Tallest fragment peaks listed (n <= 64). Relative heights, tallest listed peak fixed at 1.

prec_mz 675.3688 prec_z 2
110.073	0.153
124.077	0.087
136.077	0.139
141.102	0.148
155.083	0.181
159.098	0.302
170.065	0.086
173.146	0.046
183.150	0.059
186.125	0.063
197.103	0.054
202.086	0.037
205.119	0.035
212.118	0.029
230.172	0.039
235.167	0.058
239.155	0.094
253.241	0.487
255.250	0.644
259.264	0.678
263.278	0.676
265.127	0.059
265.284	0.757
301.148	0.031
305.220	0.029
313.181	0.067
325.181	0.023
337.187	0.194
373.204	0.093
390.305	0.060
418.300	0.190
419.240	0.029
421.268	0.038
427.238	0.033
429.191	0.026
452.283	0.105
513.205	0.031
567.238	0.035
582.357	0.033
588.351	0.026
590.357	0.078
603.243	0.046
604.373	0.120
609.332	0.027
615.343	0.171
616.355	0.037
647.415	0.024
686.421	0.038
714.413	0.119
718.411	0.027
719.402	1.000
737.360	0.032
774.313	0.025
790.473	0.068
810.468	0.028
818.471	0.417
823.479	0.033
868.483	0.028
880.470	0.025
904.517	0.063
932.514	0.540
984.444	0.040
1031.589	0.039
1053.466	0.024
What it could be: {"(tmtpro)-IWDVNVNSV": "99%"}
Modifications: a TMTpro tag on the N-terminus
Calculated mass: 1348.7312 Da
Error: -6.0 ppm
Bonds covered: 7 of 8
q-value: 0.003
Neutral mass: 1348.723 Da
Termini: one end was not made by the enzyme
Order not shown by the fragments: S8-V9
Annotated peaks:
- 205.119: y2
- 418.300: b1
- 604.373: b2
- 719.402: b3
- 818.471: b4
- 932.514: b5
- 1031.589: b6
- 301.148: y3-H2O
- 390.305: a1
- 790.473: a4
- 904.517: a5

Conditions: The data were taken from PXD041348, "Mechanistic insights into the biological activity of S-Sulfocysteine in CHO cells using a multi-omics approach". Biological source: Cricetulus griseus. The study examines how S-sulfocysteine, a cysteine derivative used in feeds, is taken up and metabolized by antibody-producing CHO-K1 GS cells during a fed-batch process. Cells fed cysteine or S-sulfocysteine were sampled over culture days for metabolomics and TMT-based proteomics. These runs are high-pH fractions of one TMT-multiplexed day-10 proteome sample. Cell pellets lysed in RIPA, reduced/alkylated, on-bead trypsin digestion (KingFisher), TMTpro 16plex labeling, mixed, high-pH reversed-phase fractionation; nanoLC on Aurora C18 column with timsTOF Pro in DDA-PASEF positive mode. Sample details: run type: fraction series; strain: CHO-K1 GS; material: cells; extract: tryptic peptides, high pH reversed-phase fraction; fraction: fraction 3. The protease used was trypsin. Acquired on timsTOF Pro.